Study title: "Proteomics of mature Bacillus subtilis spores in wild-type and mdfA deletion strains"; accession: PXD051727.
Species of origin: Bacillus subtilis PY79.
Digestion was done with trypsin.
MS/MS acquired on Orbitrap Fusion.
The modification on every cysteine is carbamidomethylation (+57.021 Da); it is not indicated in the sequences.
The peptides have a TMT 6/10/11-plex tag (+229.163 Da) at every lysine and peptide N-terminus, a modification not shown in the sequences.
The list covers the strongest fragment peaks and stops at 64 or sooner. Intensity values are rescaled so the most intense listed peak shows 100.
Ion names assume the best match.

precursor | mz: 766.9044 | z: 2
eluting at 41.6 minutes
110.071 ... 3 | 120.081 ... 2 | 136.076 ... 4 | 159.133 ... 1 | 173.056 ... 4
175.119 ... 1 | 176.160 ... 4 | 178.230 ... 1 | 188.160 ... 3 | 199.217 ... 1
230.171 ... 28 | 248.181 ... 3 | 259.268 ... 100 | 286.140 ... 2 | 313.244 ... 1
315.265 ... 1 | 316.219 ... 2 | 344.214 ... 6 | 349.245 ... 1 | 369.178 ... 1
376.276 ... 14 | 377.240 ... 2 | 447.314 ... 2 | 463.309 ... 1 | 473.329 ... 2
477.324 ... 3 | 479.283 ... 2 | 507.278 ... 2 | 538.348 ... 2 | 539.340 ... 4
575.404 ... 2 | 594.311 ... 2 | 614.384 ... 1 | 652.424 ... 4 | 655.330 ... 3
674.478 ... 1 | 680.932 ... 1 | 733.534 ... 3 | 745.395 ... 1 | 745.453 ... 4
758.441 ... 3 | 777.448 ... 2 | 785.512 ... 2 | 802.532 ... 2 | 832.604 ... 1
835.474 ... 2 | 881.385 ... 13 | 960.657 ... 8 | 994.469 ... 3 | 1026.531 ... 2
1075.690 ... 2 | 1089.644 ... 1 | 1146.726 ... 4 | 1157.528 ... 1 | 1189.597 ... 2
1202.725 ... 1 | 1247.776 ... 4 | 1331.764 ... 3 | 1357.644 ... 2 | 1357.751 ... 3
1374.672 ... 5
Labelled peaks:
376.276,y1
539.340,y2
652.424,y3
1026.531,y7
1189.597,y8
344.214,b1
507.278,b2
594.311,b3
881.385,b6
994.469,b7
1157.528,b8
316.219,a1
479.283,a2
136.076,immonium Y
230.171,whole tag
Putative peptide: NYSGN(deam)DIYK - 0.85
Formula: C63[13C]8H107N13[15N]2O22
Cleavages seen: 6 of 8
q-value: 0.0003
Protein: Intracellular exo-alpha-L-arabinofuranosidase 2 (abf2, P94552)
Species: Bacillus subtilis
Measured neutral mass: 1531.794 Da
Residues whose order the peaks leave open: G4-D6